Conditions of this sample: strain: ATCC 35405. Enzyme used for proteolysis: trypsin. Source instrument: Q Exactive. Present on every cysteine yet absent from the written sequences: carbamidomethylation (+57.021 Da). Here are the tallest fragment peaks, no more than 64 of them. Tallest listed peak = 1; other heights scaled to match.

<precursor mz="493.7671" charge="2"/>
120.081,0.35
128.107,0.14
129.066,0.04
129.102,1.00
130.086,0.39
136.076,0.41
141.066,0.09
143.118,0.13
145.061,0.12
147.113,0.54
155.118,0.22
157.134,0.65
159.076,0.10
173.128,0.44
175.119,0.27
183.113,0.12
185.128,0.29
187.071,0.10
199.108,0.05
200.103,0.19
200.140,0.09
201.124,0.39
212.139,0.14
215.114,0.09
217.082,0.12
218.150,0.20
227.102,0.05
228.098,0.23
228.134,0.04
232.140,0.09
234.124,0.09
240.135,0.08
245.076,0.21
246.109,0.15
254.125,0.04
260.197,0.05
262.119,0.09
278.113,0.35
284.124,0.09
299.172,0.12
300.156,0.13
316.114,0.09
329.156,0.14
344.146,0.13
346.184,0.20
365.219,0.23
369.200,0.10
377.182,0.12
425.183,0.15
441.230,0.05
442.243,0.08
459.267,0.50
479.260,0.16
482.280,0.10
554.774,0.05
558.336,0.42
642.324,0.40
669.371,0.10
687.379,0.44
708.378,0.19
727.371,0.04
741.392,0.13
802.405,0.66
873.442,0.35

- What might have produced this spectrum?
  LADEVLNRG [0.99]

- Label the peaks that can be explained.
  - y2, 232.140
- y3, 346.184
- y4, 459.267
- y5, 558.336
- y6, 687.379
- y7, 802.405
- y8, 873.442
- b2, 185.128
- b3, 300.156
- y2-NH3, 215.114
- y3-NH3, 329.156
- y4-NH3, 442.243
- y6-H2O, 669.371
- a2, 157.134
- internal ADE, 316.114
- internal DEV, 344.146
Likely co-fragmented peptide: SGTVYNFAK (2+), giving b2 145.061, y1 147.113, y2 218.150, b3 246.109, y3 365.219, y4 479.260, y5 642.324, y6 741.392